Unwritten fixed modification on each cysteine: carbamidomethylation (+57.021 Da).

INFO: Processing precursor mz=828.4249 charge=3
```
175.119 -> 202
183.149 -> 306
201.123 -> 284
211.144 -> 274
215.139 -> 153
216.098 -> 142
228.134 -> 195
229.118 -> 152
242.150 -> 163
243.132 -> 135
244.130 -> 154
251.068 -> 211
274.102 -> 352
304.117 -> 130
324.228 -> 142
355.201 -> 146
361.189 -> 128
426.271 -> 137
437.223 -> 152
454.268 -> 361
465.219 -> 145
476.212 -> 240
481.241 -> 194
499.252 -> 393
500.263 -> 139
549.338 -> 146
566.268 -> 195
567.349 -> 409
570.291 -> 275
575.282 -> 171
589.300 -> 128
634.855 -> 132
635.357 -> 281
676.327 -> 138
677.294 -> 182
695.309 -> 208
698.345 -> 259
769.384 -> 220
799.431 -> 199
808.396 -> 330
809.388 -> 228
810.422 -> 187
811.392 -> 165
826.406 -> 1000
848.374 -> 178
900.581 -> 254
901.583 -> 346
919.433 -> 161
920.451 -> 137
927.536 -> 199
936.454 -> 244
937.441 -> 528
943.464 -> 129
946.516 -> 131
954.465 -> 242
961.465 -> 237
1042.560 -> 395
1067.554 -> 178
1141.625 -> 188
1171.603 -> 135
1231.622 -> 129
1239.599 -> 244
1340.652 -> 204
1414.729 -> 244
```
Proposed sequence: no peptide assigned

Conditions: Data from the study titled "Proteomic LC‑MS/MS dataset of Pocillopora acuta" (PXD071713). This sample is of Pocillopora acuta origin. Digestion: trypsin. Spectra were acquired by HCD fragmentation; the instrument was Q Exactive HF.